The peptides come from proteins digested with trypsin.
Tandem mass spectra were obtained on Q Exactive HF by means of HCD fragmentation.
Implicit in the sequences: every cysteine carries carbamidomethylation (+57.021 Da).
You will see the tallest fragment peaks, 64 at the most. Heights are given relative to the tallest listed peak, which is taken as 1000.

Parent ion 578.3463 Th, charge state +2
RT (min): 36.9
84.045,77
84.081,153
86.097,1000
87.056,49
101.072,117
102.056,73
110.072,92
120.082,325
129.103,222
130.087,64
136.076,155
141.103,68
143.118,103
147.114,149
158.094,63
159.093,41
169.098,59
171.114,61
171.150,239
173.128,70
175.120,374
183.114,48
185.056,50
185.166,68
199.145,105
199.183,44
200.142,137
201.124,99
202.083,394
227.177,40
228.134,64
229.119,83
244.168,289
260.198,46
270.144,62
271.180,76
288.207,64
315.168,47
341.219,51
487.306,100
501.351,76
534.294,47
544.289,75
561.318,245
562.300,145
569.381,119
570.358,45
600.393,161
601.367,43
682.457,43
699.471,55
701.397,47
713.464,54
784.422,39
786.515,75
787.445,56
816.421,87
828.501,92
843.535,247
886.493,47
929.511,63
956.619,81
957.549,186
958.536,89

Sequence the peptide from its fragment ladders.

The precursor ion (m/z 578.3463, charge 2+) has a neutral mass of 1154.678 Da.

We read the y series from the C-terminus, starting from water plus a proton (19.018):
y1 175.120: +156.102 = R
y2 288.207: +113.087 = L/I
y4 487.306: +199.099 = a gap that fits A + Q (order open)
y5 600.393: +113.087 = L/I
y6 713.464: +113.071 = L/I
y7 828.501: +115.037 = D
y8 957.549: +129.048 = E
MH+ - last y ion: 198.14 = maybe V + V

These steps get as far as [gap 198.14]EDLL[gap 199.099]LR, leaving the gaps open. L = Leu or Ile.

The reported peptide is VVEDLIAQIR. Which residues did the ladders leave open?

198.14 Da is VV, whose residues add up to 198.137.
199.099 Da is AQ, whose residues add up to 199.096.
Calculated mass 1154.666 Da; observed 1154.678 Da.

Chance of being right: 99%
Peak labels: Imm-E-H2O 84.045 | Imm-L/I 86.097 | Imm-Q 101.072 | Imm-E 102.056 | y1-NH3 158.094 | a2 171.150 | y1 175.120 | b2 199.145 | y2-NH3 271.180 | y2 288.207 | y4 487.306 | y5 600.393 | y6 713.464 | y7 828.501 | y8 957.549